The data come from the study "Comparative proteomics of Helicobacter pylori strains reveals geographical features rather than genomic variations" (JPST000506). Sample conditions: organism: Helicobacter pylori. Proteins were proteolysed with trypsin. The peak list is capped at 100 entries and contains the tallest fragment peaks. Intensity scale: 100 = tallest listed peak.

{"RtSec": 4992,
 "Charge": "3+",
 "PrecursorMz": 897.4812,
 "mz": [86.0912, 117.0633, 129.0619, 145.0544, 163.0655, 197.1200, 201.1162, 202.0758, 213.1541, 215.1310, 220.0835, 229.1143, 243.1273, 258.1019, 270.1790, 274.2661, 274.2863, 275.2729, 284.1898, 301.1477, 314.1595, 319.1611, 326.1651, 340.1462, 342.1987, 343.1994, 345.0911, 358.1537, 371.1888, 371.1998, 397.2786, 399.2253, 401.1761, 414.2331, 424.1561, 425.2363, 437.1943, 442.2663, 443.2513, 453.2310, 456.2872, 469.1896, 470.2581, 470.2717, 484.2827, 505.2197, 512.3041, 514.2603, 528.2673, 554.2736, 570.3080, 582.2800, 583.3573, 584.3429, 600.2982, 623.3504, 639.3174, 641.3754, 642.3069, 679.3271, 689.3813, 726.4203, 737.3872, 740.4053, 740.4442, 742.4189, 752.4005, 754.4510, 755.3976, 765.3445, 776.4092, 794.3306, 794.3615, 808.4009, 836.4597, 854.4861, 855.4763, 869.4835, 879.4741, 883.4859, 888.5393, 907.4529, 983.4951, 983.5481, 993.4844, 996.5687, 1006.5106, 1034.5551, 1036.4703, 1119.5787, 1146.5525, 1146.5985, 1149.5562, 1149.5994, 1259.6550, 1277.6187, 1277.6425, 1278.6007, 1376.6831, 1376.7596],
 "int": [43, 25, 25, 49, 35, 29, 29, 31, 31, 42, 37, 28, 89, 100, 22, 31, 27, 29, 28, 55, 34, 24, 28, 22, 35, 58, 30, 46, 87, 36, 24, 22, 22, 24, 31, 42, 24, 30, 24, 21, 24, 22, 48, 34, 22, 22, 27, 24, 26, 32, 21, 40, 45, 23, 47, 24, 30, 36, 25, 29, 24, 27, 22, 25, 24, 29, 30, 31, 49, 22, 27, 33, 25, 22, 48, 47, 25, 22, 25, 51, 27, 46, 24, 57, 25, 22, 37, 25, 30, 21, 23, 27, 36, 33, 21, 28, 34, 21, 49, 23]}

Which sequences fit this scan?
GAEIVLDGVEYMVLELEDILGIVGSG
Confidence in the match: 99%
Alternatives: n/a

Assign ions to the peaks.
129.0619 → b2
145.0544 → y2-H2O
163.0655 → y2
202.0758 → y3-H2O
220.0835 → y3
258.1019 → b3
270.1790 → internal-GIV
284.1898 → internal-ILG
301.1477 → y4-H2O
319.1611 → y4
340.1462 → internal-LED-H2O
342.1987 → internal-EIV
343.1994 → a4
358.1537 → internal-LED
371.1888 → b4
397.2786 → internal-ILGI
399.2253 → internal-DILG
414.2331 → y5-H2O
424.1561 → internal-EYM
442.2663 → a5
470.2581 → b5
583.3573 → b6
584.3429 → y7-H2O
737.3872 → b8-H2O
755.3976 → b8
836.4597 → b9-H2O
854.4861 → b9
855.4763 → b9 iso1
983.4951 → b10
1146.5525 → b11
1277.6187 → b12
1278.6007 → b12 iso1
1376.6831 → b13